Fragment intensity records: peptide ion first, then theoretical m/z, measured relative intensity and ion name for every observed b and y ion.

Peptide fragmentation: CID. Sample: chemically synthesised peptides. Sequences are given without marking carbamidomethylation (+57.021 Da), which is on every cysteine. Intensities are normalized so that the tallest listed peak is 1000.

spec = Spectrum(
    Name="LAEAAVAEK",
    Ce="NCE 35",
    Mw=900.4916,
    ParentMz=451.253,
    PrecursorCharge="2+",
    ions=[(788.415, 130, "y8"), (755.393, 60, "b8"), (717.378, 1000, "y7"), (626.351, 80, "b7"), (588.335, 300, "y6"), (555.314, 90, "b6"), (517.298, 190, "y5"), (446.261, 180, "y4"), (394.711, 40, "y8 2+"), (385.208, 120, "b4"), (359.193, 50, "y7 2+"), (347.193, 140, "y3"), (314.171, 110, "b3"), (276.155, 40, "y2"), (185.128, 400, "b2"), (147.113, 40, "y1")]
)

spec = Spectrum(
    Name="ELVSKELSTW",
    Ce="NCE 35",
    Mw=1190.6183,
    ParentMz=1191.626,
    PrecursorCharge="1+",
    ions=[(1062.583, 50, "y9"), (987.536, 1000, "b9"), (949.499, 90, "y8"), (886.488, 400, "b8"), (850.430, 600, "y7"), (799.456, 910, "b7"), (763.398, 160, "y6"), (686.372, 380, "b6"), (557.329, 170, "b5"), (506.261, 30, "y4"), (429.234, 20, "b4"), (393.177, 20, "y3"), (342.202, 20, "b3")]
)

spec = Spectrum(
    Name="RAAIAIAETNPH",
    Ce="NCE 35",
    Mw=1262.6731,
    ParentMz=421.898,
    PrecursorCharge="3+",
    ions=[(796.468, 20, "b8"), (668.300, 250, "y6"), (667.425, 100, "b7"), (597.263, 520, "y5"), (596.388, 490, "b6"), (554.809, 40, "b11 2+"), (506.283, 80, "b10 2+"), (483.304, 490, "b5"), (468.220, 310, "y4"), (449.261, 220, "b9 2+"), (426.714, 20, "y8 2+"), (412.267, 40, "b4"), (398.737, 310, "b8 2+"), (391.196, 80, "y7 2+"), (367.172, 100, "y3"), (334.216, 1000, "b7 2+"), (299.183, 310, "b3"), (253.130, 60, "y2"), (242.156, 20, "b5 2+"), (234.614, 20, "y4 2+"), (156.077, 20, "y1")]
)

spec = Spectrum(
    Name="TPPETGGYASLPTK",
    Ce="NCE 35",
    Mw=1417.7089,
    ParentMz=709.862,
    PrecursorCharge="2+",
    ions=[(1272.611, 20, "b13"), (1220.616, 830, "y12"), (1123.563, 70, "y11"), (1074.510, 150, "b11"), (994.520, 220, "y10"), (961.426, 30, "b10"), (893.473, 220, "y9"), (874.394, 30, "b9"), (836.451, 70, "y8"), (803.357, 30, "b8"), (779.430, 40, "y7"), (659.338, 850, "y13 2+"), (640.294, 10, "b7"), (616.366, 70, "y6"), (610.812, 1000, "y12 2+"), (583.272, 30, "b6"), (545.329, 60, "y5"), (526.251, 60, "b5"), (458.297, 50, "y4"), (425.203, 50, "b4"), (345.213, 180, "y3"), (296.160, 10, "b3")]
)

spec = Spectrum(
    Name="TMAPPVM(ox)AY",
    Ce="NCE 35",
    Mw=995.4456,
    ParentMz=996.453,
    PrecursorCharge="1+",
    ions=[(815.379, 150, "b8"), (764.365, 220, "y7"), (744.342, 120, "b7"), (693.328, 1000, "y6"), (597.307, 40, "b6"), (596.275, 20, "y5")]
)

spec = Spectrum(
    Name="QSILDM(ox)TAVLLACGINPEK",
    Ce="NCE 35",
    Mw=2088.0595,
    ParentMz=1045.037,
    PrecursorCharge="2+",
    ions=[(1760.892, 58, "y16"), (1716.866, 77, "b16"), (1647.808, 115, "y15"), (1602.823, 96, "b15"), (1532.781, 212, "y14"), (1489.739, 38, "b14"), (1432.717, 38, "b13"), (1385.746, 154, "y13"), (1284.698, 192, "y12"), (1272.687, 96, "b12"), (1213.661, 539, "y11"), (1201.650, 173, "b11"), (1114.593, 923, "y10"), (1088.566, 154, "b10"), (1001.508, 846, "y9"), (981.008, 385, "y18 2+"), (975.482, 212, "b9"), (937.492, 96, "y17 2+"), (888.424, 1000, "y8"), (880.950, 115, "y16 2+"), (876.413, 96, "b8"), (824.408, 77, "y15 2+"), (817.387, 577, "y7"), (805.376, 38, "b7"), (704.328, 58, "b6"), (693.376, 77, "y13 2+"), (657.357, 173, "y6"), (642.853, 19, "y12 2+"), (607.334, 38, "y11 2+"), (600.335, 77, "y5"), (557.293, 38, "b5"), (501.258, 58, "y9 2+"), (487.251, 173, "y4"), (442.266, 38, "b4"), (373.208, 96, "y3"), (329.182, 19, "b3")]
)

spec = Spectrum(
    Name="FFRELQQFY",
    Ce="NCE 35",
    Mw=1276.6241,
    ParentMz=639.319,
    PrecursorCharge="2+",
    ions=[(1096.557, 90, "b8"), (983.495, 60, "y7"), (949.489, 440, "b7"), (827.393, 30, "y6"), (821.430, 330, "b6"), (693.372, 210, "b5"), (585.267, 60, "y4"), (580.288, 30, "b4"), (548.782, 1000, "b8 2+"), (492.251, 20, "y7 2+"), (475.248, 180, "b7 2+"), (457.208, 100, "y3"), (451.245, 120, "b3"), (411.219, 10, "b6 2+"), (329.150, 240, "y2"), (295.144, 20, "b2"), (182.081, 20, "y1")]
)

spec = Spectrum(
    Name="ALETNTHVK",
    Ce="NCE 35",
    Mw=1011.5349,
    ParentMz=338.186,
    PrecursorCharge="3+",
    ions=[(471.256, 120, "y8 2+"), (415.219, 1000, "b4"), (350.193, 70, "y6 2+"), (314.171, 20, "b3"), (185.128, 150, "b2")]
)

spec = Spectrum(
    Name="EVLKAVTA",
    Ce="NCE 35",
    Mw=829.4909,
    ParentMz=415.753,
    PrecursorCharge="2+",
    ions=[(741.451, 42, "b7"), (640.403, 56, "b6"), (602.387, 222, "y6"), (489.303, 333, "y5"), (371.229, 42, "b7 2+"), (361.208, 458, "y4"), (342.202, 42, "b3"), (301.697, 139, "y6 2+"), (290.171, 42, "y3"), (229.118, 69, "b2"), (191.103, 1000, "y2")]
)

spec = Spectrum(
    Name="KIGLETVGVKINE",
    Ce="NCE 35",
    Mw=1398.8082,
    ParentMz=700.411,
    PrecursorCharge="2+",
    ions=[(1271.721, 200, "y12"), (1158.636, 330, "y11"), (1138.719, 460, "b11"), (1101.615, 40, "y10"), (1025.635, 430, "b10"), (988.531, 180, "y9"), (897.540, 1000, "b9"), (859.488, 240, "y8"), (798.472, 90, "b8"), (758.441, 140, "y7"), (741.451, 400, "b7"), (659.372, 420, "y6"), (642.382, 160, "b6"), (636.364, 330, "y12 2+"), (626.885, 420, "b12 2+"), (602.351, 80, "y5"), (569.863, 480, "b11 2+"), (541.334, 120, "b5"), (513.321, 70, "b10 2+"), (503.282, 470, "y4"), (412.292, 70, "b4"), (375.187, 110, "y3"), (299.208, 10, "b3"), (262.103, 180, "y2"), (242.186, 50, "b2")]
)

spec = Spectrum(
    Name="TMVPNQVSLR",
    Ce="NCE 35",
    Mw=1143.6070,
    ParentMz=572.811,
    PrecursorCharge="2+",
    ions=[(912.526, 180, "y8"), (813.458, 1000, "y7"), (770.387, 20, "b7"), (716.405, 10, "y6"), (671.318, 10, "b6"), (474.303, 20, "y4"), (456.767, 360, "y8 2+"), (407.233, 230, "y7 2+"), (375.235, 40, "y3"), (332.164, 230, "b3"), (233.095, 260, "b2")]
)